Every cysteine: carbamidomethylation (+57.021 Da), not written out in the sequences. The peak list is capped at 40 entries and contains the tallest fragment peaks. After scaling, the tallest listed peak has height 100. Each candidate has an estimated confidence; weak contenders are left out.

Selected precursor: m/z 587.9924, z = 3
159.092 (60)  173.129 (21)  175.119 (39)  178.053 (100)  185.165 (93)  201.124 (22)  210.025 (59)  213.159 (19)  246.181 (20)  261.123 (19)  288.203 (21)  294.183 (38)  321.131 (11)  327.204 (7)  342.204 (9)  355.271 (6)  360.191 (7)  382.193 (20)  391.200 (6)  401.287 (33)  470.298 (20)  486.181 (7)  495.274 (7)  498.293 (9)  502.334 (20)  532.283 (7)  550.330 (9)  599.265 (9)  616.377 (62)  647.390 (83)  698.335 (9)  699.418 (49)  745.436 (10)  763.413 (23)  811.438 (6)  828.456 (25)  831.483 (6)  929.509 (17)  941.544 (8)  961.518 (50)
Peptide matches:
1. IKLDIWTEM[Oxidation]NTLLR, 99%
Modified residues: oxidation on M9
Chemical formula: C79H132N20O23S
Explained intensity: 37%
Cleavages seen: 8 of 13
Protein: Plasma protease C1 inhibitor isoform X1 (LOC106609962, A0ABM3F5N5)
Species: Salmo salar
Fragment ions: 159.092 Imm-W, 175.119 y1, 288.203 y2, 342.204 int(LDI), 355.271 b3, 401.287 y3, 470.298 b4, 502.334 y4, 616.377 y5, 699.418 y6-CH4SO, 763.413 y6, 828.456 y7-CH4SO, 929.509 y8-CH4SO

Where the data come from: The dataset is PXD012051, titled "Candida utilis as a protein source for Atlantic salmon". Species sampled: Salmo salar. Conditions of this sample: material: blood plasma. The proteins had been digested by trypsin. The peptides were measured on Q Exactive.